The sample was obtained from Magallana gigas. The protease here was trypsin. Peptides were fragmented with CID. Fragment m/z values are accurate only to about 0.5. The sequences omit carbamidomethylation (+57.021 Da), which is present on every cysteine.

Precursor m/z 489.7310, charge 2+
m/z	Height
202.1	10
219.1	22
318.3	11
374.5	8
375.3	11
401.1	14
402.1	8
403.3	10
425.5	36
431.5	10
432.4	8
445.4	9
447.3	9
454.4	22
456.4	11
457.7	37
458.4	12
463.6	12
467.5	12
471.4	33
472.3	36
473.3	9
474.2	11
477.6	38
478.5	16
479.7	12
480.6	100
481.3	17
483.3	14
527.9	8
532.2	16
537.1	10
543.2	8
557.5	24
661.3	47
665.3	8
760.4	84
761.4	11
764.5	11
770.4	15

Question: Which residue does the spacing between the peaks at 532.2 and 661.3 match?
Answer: Measured gap 129.1 versus residue mass 129.0: a match to glutamate (E).

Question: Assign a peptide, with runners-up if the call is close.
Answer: AM[+15.9949]VEEVER (confidence 99%)

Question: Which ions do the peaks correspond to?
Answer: parent-H2O^2 at 480.6; y6 at 760.4; y5 at 661.3; b2 at 219.1; y7^2 at 454.4; y4 at 532.2; b3 at 318.3; y6 M+1 at 761.4; y3 at 403.3; b4 at 447.3

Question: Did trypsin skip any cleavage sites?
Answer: Zero.